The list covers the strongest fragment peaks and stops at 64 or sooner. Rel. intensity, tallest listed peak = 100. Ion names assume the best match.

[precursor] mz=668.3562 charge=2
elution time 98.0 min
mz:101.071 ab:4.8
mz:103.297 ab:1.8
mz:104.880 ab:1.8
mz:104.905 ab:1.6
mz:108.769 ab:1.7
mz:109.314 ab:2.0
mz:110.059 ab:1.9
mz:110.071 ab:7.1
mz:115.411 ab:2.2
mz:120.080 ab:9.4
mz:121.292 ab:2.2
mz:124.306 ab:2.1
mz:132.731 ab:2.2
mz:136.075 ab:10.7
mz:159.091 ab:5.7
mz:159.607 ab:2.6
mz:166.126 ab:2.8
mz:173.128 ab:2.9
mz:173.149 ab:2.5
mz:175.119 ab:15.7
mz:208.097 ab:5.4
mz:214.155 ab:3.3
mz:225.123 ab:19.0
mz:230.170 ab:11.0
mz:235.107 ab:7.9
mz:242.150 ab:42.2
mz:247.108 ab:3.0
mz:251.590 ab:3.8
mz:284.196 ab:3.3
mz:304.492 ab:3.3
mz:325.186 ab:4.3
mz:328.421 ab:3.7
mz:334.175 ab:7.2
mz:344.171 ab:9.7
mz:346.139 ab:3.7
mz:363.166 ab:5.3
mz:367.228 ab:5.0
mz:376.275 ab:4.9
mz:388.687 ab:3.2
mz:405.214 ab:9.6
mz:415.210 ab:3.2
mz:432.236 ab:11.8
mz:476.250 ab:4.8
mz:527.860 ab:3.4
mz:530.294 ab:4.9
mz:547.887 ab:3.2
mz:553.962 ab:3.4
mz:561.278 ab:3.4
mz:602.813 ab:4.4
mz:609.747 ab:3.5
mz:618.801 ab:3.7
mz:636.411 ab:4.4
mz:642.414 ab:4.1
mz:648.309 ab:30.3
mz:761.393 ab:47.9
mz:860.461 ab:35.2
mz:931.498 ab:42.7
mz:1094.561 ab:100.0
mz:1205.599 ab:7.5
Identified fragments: y_1+ 175.119 | y_3+ 432.236 | y_4+ 561.278 | y_5+ 648.309 | y_6+ 761.393 | y_7+ 860.461 | y_8+ 931.498 | y_9+ 1094.561 | b_2+ 242.150 | b_3+ 405.214 | b_4+ 476.250 | y_2-NH3+ 344.171 | y_3-NH3+ 415.210 | y_10-NH3+ 1205.599 | y_10-H2O++ 602.813 | b_2-NH3+ 225.123 | a_2+ 214.155 | internal YA 235.107 | internal AVI 284.196 | internal YAV 334.175 | internal QYA 363.166 | imm(Q) 101.071 | imm(Y) 136.075 | imm(W) 159.091
Ranked matches:
* LQYAVISEAWR (very high, 99%)
Modifications: none
Calculated mass: 1334.6983 Da
Explained intensity: 77%
Bond coverage: 8 of 10
Observed mass: 1334.698 Da

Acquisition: Sample organism: Felis catus. Sample details: material: kidney medulla. Digestion was done with trypsin. Measurements were performed with Orbitrap Fusion Lumos as the instrument.